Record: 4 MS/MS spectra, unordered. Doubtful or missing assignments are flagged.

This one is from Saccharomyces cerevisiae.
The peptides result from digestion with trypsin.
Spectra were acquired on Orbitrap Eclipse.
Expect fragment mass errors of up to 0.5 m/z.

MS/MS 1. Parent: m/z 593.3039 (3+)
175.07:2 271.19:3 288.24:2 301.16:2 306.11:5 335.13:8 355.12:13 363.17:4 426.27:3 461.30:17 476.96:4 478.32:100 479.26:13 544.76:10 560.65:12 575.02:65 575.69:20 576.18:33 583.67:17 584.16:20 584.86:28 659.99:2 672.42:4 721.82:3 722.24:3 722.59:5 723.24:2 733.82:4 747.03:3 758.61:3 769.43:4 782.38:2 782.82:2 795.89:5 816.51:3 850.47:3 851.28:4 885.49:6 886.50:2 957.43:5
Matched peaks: nothing assigned
Possible peptides: no reliable match

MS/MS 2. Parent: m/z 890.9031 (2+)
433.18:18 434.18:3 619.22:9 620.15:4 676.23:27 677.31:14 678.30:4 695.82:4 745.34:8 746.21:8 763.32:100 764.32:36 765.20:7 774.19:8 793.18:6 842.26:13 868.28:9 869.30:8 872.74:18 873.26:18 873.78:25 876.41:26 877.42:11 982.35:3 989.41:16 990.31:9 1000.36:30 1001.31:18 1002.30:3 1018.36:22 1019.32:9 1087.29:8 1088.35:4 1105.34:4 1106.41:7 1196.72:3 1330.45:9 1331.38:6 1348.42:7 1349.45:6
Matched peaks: 989.41 = b9 | 433.18 = b4-17 | 746.21 = a7 | 677.31 = y6 or b6 | 774.19 = b7 or y7-18 | 1087.29 = y10-17 or b10-17 | 434.18 = b4-17 M+1 | 990.31 = b9 M+1
Possible peptides: {"DGNYVKPSQDNVDSKD": "tentative"}

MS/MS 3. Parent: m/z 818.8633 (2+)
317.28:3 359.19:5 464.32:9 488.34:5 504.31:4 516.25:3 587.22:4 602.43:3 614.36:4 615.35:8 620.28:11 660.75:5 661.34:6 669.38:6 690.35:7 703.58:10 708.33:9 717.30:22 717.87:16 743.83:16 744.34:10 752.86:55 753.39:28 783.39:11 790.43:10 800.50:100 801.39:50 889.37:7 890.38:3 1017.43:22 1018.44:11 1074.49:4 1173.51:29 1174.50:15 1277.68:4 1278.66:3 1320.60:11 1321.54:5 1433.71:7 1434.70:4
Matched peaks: nothing assigned
Possible peptides: no confident match

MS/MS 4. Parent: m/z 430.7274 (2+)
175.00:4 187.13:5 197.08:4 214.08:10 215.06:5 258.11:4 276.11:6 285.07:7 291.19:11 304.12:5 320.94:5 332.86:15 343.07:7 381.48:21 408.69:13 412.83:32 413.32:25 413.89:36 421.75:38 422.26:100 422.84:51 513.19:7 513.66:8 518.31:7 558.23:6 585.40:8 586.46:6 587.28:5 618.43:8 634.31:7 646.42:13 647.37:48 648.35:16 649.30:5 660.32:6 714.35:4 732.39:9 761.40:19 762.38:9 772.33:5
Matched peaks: 291.19 = y3 | 518.31 = y5 | 647.37 = y6 | 761.40 = y7 | 381.48 = y7^2 | 214.08 = b2 | 343.07 = b3 | 714.35 = b7 | 197.08 = b2-17 | 421.75 = p-18^2 | 648.35 = y6 M+1 | 762.38 = y7 M+1
Possible peptides: {"VNENIGSK": "leaning"}